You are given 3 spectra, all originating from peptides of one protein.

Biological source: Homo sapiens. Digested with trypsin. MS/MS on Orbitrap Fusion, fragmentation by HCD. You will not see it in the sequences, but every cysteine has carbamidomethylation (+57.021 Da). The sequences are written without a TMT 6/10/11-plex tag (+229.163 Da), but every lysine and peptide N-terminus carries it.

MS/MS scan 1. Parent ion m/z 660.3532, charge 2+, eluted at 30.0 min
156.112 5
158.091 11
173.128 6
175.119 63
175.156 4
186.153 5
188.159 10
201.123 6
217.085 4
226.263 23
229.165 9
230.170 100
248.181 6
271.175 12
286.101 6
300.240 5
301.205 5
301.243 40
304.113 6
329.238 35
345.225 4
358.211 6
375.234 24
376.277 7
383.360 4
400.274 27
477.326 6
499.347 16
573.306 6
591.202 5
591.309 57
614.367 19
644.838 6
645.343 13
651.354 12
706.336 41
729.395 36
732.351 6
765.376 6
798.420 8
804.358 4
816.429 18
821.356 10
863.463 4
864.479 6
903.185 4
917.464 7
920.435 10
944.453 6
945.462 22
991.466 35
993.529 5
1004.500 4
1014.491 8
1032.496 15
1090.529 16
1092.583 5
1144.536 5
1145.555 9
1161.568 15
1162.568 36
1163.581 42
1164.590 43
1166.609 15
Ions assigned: {"cleaved tag": 230.170, "y1": 175.119, "y5": 591.309, "y6": 706.336, "a1": 301.243, "b5": 729.395, "b1": 329.238, "y9": 991.466, "b2": 400.274, "y3": 375.234, "b7": 945.462, "b4": 614.367, "b6": 816.429, "b3": 499.347, "b8": 1032.496, "y2-NH3": 271.175, "precursor-H2O++": 651.354, "y1-NH3": 158.091, "y7": 821.356, "y8": 920.435, "b8-H2O": 1014.491, "b6-H2O": 798.420, "int SL-CO": 173.128, "int SES-H2O": 286.101, "int SL": 201.123, "y3-NH3": 358.211, "int SES": 304.113}
Call: VAVDDSESLR (confident)

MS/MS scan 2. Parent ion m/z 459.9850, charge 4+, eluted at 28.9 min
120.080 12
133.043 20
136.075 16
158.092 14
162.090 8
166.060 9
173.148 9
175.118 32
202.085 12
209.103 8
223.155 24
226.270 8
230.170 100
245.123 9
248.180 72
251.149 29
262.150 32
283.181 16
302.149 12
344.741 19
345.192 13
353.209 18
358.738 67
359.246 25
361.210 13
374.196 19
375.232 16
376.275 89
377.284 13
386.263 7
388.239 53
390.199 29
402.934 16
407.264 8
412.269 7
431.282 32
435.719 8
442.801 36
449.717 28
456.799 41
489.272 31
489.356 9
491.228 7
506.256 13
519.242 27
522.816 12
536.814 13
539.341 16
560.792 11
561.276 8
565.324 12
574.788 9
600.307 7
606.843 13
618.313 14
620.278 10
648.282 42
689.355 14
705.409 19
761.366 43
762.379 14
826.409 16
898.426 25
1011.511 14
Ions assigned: {"cleaved tag": 230.170, "b4": 761.366, "b3": 648.282, "y1": 175.118, "y2": 262.150, "y4": 489.272, "b1": 390.199, "b5++": 449.717, "b2": 519.242, "b5": 898.426, "Imm-C(cam)": 133.043, "y7": 826.409, "y3": 375.232, "b6": 1011.511, "y6": 689.355, "y5": 618.313, "y1-NH3": 158.092, "b6++": 506.256, "y2-NH3": 245.123, "b7++": 574.788, "y5-H2O": 600.307}
Call: CEELHLHAENLSR (confident)

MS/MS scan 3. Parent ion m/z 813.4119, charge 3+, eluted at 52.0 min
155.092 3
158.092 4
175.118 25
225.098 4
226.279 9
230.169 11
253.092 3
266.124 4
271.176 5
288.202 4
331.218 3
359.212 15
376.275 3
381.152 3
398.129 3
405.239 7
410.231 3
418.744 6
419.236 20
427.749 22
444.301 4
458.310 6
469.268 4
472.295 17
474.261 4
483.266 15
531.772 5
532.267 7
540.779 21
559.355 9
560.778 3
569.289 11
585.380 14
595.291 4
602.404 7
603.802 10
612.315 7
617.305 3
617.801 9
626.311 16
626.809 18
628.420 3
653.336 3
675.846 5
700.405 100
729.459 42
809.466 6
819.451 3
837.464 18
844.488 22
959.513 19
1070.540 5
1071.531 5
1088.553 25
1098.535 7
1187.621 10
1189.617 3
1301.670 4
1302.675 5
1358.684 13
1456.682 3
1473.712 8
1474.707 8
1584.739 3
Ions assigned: {"b4": 700.405, "y7": 729.459, "y10": 1088.553, "y1": 175.118, "y8": 844.488, "b7++": 540.779, "b5++": 419.236, "y9": 959.513, "b9++ iso1": 626.809, "b5": 837.464, "b2": 472.295, "b9++": 626.311, "b6++": 483.266, "b1": 359.212, "b3": 585.380, "y13": 1358.684, "b8++": 569.289, "cleaved tag": 230.169, "y11": 1187.621, "b9-NH3++": 617.801, "y5": 559.355, "y14 iso1": 1474.707, "y14": 1473.712, "b7-NH3++": 532.267, "y4": 458.310, "a5": 809.466, "y2-NH3": 271.176, "y10-NH3": 1071.531, "y10-H2O": 1070.540, "b7-H2O++": 531.772, "b10++": 675.846, "y12 iso1": 1302.675, "y12": 1301.670, "int HQ": 266.124, "b6-H2O++": 474.261, "y1-NH3": 158.092, "y2": 288.202, "int DH-CO": 225.098, "a2": 444.301, "b8-NH3++": 560.778, "b9-H2O++": 617.305, "a1": 331.218, "y14-NH3": 1456.682, "b5-H2O": 819.451, "int DHQ": 381.152, "y15-NH3": 1584.739, "int DH": 253.092, "b5-H2O++": 410.231}
Call: EILDHQDGNVEDDGLTGLLR (probable)

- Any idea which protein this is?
  Ubiquitin carboxyl-terminal hydrolase 34 (USP34, Q70CQ2).